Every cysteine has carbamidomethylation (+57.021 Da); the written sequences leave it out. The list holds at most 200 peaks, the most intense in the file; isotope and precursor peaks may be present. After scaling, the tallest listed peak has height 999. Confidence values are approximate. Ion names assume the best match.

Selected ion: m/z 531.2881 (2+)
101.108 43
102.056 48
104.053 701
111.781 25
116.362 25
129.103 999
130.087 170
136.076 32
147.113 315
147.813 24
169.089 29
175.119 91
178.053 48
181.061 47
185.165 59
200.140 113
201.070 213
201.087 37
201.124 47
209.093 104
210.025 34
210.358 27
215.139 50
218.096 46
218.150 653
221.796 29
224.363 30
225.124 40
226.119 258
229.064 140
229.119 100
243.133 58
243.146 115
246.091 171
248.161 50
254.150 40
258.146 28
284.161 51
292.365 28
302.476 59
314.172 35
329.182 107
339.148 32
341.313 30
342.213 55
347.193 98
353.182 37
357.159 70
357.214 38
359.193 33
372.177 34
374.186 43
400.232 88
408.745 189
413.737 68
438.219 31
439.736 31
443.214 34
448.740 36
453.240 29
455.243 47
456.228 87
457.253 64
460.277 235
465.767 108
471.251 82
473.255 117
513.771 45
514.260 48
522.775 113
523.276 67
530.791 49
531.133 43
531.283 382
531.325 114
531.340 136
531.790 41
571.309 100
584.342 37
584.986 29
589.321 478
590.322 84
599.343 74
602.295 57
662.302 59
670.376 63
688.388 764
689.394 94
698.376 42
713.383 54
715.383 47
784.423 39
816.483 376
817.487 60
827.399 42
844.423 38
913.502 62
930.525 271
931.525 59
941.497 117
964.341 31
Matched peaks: 147.113 = y1; 218.150 = y2; 347.193 = y3; 460.277 = y4; 589.321 = y5; 688.388 = y6; 816.483 = y7; 408.745 = y7^2+; 930.525 = y8; 465.767 = y8^2+; 246.091 = b2; 374.186 = b3; 473.255 = b4; 602.295 = b5; 715.383 = b6; 844.423 = b7; 129.103 = y1-18; 130.087 = y1-17; 200.140 = y2-18; 201.124 = y2-17; 329.182 = y3-18; 571.309 = y5-18; 670.376 = y6-18; 400.232 = y7-17^2+; 913.502 = y8-17; 457.253 = y8-17^2+; 229.064 = b2-17; 357.159 = b3-17; 455.243 = b4-18; 456.228 = b4-17; 827.399 = b7-17; 218.096 = a2; 522.775 = precursor-17^2+; 201.087 = int(EA); 215.139 = int(EL-28); 225.124 = int(EL-18); 229.119 = int(VE); 243.133 = int(EL); 243.146 = int(NK); 314.172 = int(LEA); 342.213 = int(NKV); 357.214 = int(KVE); 372.177 = int(ELE); 443.214 = int(ELEA); 101.108 = Imm-K; 102.056 = Imm-E; 104.053 = Imm-M; 523.276 = precursor-17^2+ iso1; 590.322 = y5 iso1; 689.394 = y6 iso1; 817.487 = y7 iso1; 931.525 = y8 iso1
Sequence: MNKVELEAK
Assignment confidence: confident
PTMs: none
Explained intensity: 72%
Bond coverage: 8 of 8
Measured neutral mass: 1060.562 Da
Residues the ladder does not order: none

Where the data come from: Sample origin: Homo sapiens. Recorded for this sample: material: skin epidermis. Digestion: trypsin. The mass spectrometer used was Q Exactive, with HCD as the fragmentation method.